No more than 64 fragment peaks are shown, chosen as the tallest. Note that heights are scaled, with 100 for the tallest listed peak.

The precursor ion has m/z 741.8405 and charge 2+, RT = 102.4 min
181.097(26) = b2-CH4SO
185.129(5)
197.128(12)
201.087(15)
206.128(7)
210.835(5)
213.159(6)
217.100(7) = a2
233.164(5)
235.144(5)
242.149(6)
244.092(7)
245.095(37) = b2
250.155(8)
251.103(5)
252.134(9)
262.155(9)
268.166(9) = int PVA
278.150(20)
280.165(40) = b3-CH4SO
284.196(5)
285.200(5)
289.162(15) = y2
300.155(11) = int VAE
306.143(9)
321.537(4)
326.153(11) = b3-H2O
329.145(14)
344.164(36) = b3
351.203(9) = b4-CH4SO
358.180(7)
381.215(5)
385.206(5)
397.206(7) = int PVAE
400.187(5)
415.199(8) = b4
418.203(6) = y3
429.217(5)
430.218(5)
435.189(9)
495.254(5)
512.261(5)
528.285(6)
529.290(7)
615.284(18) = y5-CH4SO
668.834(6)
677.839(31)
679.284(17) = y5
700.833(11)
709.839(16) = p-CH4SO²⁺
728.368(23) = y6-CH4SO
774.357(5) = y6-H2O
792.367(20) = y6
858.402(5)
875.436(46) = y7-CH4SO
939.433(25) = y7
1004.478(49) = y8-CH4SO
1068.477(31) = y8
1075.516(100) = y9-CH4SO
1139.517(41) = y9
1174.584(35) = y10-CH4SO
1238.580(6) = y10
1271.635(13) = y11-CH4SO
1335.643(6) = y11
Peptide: M[Oxidation]PVAEFLNM[Oxidation]ENR (0.99)
Calculated mass: 1481.6643 Da
Precursor mass error: +1.5 ppm
Bonds covered: 9 of 11
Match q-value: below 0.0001
Organism: Chlorobaculum tepidum
Measured neutral mass: 1481.666 Da

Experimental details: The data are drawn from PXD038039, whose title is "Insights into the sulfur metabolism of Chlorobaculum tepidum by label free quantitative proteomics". organism=Chlorobaculum tepidum TLS. Sample conditions: material: whole cell lysate; time: 40 hours post incubation. Digestion enzyme: trypsin. Fragmentation method: HCD.